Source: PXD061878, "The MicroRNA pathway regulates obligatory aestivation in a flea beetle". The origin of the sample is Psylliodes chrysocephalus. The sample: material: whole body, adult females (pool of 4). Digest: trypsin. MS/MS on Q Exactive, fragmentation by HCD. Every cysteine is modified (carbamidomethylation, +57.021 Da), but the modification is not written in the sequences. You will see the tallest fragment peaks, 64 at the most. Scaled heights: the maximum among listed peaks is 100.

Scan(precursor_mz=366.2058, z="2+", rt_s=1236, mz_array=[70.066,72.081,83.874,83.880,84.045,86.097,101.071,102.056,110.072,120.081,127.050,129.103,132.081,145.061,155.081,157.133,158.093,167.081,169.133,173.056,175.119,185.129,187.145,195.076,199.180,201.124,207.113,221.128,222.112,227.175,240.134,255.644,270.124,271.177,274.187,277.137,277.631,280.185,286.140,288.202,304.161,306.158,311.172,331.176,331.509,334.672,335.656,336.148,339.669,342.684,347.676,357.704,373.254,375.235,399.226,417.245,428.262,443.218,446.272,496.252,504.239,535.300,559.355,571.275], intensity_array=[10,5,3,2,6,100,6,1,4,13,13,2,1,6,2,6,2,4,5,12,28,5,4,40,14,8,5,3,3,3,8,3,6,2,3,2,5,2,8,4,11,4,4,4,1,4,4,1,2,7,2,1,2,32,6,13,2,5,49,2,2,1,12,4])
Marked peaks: 86.097 [imm. L/I] | 145.061 [a2] | 157.133 [int LA-CO] | 158.093 [y1-NH3] | 173.056 [b2] | 175.119 [y1] | 185.129 [int LA] | 201.124 [int SL] | 271.177 [y2-NH3] | 280.185 [y5²⁺] | 286.140 [b3] | 288.202 [y2] | 375.235 [y3] | 428.262 [y4-H2O] | 446.272 [y4] | 559.355 [y5]
ID: GDLASLR (prob. 98%)
PTMs: none
Chemical formula: C30H54N10O11
Calculated monoisotopic mass: 730.3974 Da
Mass error: -0.4 ppm
Intensity explained: 52%
Cleavages seen: 5 of 6
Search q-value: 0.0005
Protein match: Fatty acid synthase (PSYICH_LOCUS15116, A0A9P0DBQ1)
Protein's organism: Psylliodes chrysocephalus